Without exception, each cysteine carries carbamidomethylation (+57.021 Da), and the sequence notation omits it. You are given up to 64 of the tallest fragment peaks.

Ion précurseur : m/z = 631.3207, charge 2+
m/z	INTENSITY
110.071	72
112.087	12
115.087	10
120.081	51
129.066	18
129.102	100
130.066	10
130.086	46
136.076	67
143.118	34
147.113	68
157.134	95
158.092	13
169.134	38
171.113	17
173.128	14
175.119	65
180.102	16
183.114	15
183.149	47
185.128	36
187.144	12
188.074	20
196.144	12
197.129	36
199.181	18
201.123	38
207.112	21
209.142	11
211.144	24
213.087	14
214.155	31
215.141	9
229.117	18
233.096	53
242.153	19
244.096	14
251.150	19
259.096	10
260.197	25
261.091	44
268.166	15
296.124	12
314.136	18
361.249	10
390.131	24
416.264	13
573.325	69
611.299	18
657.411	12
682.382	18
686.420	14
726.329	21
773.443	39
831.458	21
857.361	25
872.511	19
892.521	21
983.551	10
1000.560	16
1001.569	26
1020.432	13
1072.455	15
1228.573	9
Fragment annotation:
ion	m/z
y1-H2O	129.102
y1-NH3	130.086
y1	147.113
a2	233.096
y2	260.197
b2	261.091
int PDT-H2O	296.124
int PDT	314.136
y3	361.249
b3	390.131
y5	573.325
y7	773.443
y8	872.511
y9-H2O	983.551
Possible sequences:
  MEEVSLPDTIK: 0.99
Molecular formula: C54H92N12O20S | Calculated mass: 1260.6272 Da | Mass error: -0.2 ppm | Intensity explained: 31% | Bonds covered: 7 of 10 | Protein match: Prostaglandin reductase 2 (PTGR2, G1SRP8) | Location: 25-35 | Neutral mass: 1260.627 Da

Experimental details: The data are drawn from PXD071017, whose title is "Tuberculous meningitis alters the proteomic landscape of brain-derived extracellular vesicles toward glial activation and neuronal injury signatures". Sampled organism(s): Oryctolagus cuniculus. Brain tissue EVs isolated by differential centrifugation and size exclusion chromatography; SDS solubilization, trypsin/LysC digestion, C18 desalting; nanoLC-MS/MS on Orbitrap Exploris 240, 110 min gradient, label-free. Conditions of this sample: material: brain-derived extracellular vesicles. The proteins had been digested by trypsin. What were the spectra measured on? Orbitrap Exploris 240.